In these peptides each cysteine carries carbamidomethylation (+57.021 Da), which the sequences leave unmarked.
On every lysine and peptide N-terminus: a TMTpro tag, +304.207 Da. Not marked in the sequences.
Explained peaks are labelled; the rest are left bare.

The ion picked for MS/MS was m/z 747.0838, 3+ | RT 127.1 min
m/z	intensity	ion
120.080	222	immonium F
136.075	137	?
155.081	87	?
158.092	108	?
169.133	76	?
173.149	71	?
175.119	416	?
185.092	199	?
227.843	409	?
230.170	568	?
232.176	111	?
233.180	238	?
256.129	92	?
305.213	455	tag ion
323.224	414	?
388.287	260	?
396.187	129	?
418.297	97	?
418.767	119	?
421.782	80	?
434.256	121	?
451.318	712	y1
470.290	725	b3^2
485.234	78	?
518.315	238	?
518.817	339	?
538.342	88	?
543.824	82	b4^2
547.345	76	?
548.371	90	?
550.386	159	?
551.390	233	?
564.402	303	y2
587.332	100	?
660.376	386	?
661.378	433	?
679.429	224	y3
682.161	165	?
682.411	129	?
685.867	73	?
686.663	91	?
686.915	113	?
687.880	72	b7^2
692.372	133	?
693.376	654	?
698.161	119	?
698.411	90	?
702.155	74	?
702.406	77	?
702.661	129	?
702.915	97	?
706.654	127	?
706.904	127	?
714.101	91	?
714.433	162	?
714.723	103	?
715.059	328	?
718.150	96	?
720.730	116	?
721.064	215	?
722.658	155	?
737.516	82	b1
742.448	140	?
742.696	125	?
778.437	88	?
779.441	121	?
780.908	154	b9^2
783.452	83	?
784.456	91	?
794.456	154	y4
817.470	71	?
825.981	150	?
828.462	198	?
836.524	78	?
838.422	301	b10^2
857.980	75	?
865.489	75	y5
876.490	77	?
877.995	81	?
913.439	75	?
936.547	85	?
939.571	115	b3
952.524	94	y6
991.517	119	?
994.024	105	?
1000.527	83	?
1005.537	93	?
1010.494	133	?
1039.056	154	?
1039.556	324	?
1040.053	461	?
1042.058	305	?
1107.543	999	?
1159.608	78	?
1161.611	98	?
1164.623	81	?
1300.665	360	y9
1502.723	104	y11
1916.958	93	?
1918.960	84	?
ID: KSN[+0.9840]FSNSADDIK
Confidence: 98%
Runners-up: nothing close
Molecular formula: C79[13C]21H162N18[15N]6O32; Error: -0.8 ppm; Explained intensity: 23%; Bond coverage: 9 of 11; Source protein: Chromobox protein homolog 5 (CBX5, P45973); Measured neutral mass: 2238.230 Da

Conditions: The sample was obtained from Homo sapiens. Cell pellets lysed in guanidine HCl, reduced, alkylated, LysC/trypsin digested, TMTpro 18-plex labelled and pooled; TiO2 phosphopeptide enrichment with flow-through kept; high-pH reversed-phase fractionation; Orbitrap LC-MS/MS with HCD MS2. Sample conditions: method: TMTpro 18-plex, Orbitrap HCD MS2. Digested with trypsin. Peptide fragmentation: HCD.